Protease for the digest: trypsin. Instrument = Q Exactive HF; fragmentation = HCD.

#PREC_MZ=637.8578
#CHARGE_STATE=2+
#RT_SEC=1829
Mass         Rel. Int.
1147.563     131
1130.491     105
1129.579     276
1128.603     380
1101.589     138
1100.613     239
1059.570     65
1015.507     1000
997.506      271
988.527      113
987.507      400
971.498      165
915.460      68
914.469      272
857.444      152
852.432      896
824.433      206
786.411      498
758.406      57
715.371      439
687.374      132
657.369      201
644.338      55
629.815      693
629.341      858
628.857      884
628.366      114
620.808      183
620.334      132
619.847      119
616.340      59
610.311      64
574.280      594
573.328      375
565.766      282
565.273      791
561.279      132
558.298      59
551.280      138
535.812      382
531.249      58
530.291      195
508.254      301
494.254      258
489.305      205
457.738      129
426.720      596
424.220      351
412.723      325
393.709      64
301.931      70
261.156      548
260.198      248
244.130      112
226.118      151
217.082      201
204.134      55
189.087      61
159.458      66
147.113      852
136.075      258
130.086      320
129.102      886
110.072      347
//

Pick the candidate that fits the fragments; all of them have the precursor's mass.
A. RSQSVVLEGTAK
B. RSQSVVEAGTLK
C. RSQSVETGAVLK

Candidate B.

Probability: 0.99
Peak labels: {"129.102": "y1-H2O", "130.086": "y1-NH3", "147.113": "y1", "260.198": "y2", "393.709": "b7 2+", "457.738": "b9 2+", "489.305": "y5", "508.254": "b10 2+", "558.298": "b5", "628.857": "p-H2O 2+", "629.341": "p-NH3 2+", "657.369": "b6", "786.411": "b7", "857.444": "b8", "914.469": "b9", "997.506": "b10-H2O", "1015.507": "b10", "1101.589": "y11-NH3", "1128.603": "b11"}